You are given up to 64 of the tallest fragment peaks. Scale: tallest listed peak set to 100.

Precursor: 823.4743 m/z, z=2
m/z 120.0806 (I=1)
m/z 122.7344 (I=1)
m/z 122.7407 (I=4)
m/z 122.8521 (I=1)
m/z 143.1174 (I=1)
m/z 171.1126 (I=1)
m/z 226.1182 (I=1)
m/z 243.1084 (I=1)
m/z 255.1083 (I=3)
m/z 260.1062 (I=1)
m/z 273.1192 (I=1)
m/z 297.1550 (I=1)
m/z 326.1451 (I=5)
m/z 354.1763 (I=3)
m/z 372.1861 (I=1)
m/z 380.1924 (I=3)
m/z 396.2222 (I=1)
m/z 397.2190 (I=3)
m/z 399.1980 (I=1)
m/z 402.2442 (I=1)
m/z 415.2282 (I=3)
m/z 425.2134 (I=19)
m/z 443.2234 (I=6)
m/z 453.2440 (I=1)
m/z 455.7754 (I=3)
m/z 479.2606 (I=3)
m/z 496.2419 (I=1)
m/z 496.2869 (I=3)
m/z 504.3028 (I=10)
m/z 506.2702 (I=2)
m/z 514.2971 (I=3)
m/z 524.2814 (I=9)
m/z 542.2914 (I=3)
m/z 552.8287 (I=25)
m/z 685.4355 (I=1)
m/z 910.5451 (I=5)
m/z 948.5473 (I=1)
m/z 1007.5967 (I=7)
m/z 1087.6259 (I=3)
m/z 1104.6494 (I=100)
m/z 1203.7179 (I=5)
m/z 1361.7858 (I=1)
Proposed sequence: VAGGGTVPPPQGLLGLGR 0.90
Monoisotopic mass: 1644.9311 Da
Precursor mass error: +1.8 ppm
Intensity explained: 85%
Bond coverage: 8 of 17
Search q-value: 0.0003
Protein match: (rape) hypothetical protein (DARMORV10_C09P69160.1, A0A816JDR3)
Residues: 208-225
Stretches of unproven order: V1-A2, G5-T6, P10-Q11, G12-L14, G15-R18
Explained peaks:
mz,ion
1104.65,y11
552.83,y11++
425.21,b6-H2O
504.30,y10++
524.28,b7-H2O
1007.60,y10
443.22,b6
910.55,y9
1203.72,y12
455.78,y9++
542.29,b7
415.23,a6
514.30,a7
1087.63,y11-NH3
380.19,internal PPQG
685.44,y7
143.12,a2
1361.79,y14
243.11,internal AGGG
226.12,internal PQ
396.22,internal PQGL
402.24,y4
171.11,b2
273.12,internal GGGT

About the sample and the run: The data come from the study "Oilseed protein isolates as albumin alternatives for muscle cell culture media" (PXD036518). Peptides were produced with trypsin as the protease. The measurements used Orbitrap Exploris 480 as the mass spectrometer and HCD for fragmentation.